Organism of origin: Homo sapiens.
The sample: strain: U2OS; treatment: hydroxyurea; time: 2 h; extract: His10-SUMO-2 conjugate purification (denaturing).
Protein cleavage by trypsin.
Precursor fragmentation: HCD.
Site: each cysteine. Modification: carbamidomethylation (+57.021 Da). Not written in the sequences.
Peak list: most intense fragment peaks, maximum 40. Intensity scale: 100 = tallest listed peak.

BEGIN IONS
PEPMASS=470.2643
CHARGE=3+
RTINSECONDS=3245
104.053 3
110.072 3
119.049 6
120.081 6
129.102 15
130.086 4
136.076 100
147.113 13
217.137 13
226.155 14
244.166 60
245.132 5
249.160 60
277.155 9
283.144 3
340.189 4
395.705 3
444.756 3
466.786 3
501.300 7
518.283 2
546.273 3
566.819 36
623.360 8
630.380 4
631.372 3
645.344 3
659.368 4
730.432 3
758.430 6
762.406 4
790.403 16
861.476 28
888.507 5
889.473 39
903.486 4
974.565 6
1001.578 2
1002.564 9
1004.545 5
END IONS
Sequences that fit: {"YIMIFRNQVPK": "high, 99%"}
Formula: C66H105N17O15S; Calculated mass: 1407.7697 Da; Precursor mass error: +1.0 ppm; Matched intensity: 69%; Bond coverage: 6 of 10; From protein: Exportin-2 (CSE1L, P55060); Order taken from the database: F5-V9
Ions assigned: 147.113 (y1); 244.166 (y2); 888.507 (y7); 444.756 (y7 2+); 501.300 (y8 2+); 566.819 (y9 2+); 623.360 (y10 2+); 277.155 (b2); 129.102 (y1-H2O); 130.086 (y1-NH3); 226.155 (y2-H2O); 249.160 (a2); 217.137 (internal IM-CO); 245.132 (internal IM); 104.053 (M immonium); 120.081 (F immonium); 136.076 (Y immonium)